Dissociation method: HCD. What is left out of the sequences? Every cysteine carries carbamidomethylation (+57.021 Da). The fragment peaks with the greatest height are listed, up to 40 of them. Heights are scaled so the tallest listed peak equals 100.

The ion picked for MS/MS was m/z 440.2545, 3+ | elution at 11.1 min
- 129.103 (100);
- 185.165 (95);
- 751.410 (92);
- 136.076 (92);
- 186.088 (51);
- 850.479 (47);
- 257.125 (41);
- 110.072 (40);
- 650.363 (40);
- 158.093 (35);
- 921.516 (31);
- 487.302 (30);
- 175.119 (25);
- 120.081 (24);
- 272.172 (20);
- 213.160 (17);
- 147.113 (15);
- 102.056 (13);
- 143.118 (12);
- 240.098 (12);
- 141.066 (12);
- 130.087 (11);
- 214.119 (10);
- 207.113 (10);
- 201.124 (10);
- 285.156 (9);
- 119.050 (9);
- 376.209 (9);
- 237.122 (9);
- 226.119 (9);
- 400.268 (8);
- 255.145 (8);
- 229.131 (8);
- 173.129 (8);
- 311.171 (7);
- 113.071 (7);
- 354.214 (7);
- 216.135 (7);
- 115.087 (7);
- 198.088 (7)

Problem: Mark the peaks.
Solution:
175.119,y1 +R
272.172,y2 +P
400.268,y3 +K
487.302,y4 +S
650.363,y5 +Y
751.410,y6 +T
376.209,y6^2
850.479,y7 +V
921.516,y8 +A
213.160,b2 +LV
158.093,y1-NH3
255.145,y2-NH3
185.165,a2
173.129,int(VT-CO)
186.088,int(NA)
201.124,int(VT)
214.119,int(VN)
216.135,int(SK)
257.125,int(NAA)
285.156,int(VNA)
136.076,Imm-Y

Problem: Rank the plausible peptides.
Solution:
#1 LVNAAVTYSKPR - near certain

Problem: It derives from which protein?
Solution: ATP synthase F(0) complex subunit g, mitochondrial (ATP5MG, O75964), residues 15 to 26.

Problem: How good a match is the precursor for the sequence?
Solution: m/z calculated: 440.2541. Resulting error: +0.9 ppm.

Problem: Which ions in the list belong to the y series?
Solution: y1, y2, y3, y4, y5, y6, y7 and y8.

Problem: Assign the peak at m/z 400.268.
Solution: mz=400.268; ion=y3; description=the last 3 residues (KPR), charge 1+